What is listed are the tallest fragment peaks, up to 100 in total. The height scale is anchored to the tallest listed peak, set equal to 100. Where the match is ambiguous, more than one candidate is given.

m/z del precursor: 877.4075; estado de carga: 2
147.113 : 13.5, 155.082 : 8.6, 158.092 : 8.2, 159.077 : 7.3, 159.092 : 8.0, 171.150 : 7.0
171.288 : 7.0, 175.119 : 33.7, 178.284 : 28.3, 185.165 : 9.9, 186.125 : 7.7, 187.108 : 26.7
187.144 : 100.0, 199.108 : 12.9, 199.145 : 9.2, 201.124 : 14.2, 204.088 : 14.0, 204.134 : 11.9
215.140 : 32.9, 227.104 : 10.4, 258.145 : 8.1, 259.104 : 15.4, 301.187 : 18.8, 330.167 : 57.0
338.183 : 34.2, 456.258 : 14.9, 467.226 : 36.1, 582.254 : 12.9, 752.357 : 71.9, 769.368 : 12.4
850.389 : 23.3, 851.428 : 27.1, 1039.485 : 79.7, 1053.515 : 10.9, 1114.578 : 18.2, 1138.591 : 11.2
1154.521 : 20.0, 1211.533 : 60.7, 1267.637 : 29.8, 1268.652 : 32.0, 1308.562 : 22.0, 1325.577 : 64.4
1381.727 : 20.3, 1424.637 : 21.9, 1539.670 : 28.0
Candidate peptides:
1. TIDVNGDGMVGLDEYR, almost certain
PTMs: none
Formula: C73H116N20O28S
Precursor mass error: +0.9 ppm
Share of listed intensity explained: 63%
Order not shown by the fragments: T1-I2, G8-M9, G11-L12
Fragment ions: y1-NH3 158.09 | y1 175.12 | a2 187.14 | b2 215.14 | b3 330.17 | y2 338.18 | y3 467.23 | y4 582.25 | y6 752.36 | y7 851.43 | y9 1039.49 | y10 1154.52 | y11 1211.53 | y12-NH3 1308.56 | y12 1325.58 | y13 1424.64 | y14 1539.67

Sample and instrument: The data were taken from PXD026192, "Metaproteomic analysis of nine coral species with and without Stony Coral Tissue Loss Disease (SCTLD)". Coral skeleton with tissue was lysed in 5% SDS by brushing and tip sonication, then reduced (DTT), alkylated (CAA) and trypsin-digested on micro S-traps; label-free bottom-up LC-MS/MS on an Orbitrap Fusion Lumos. Conditions of this sample: organism: Pseudodiploria strigosa; material: coral nubbin (tissue with skeleton). Protein cleavage by trypsin. The instrument in this experiment was Orbitrap Fusion Lumos.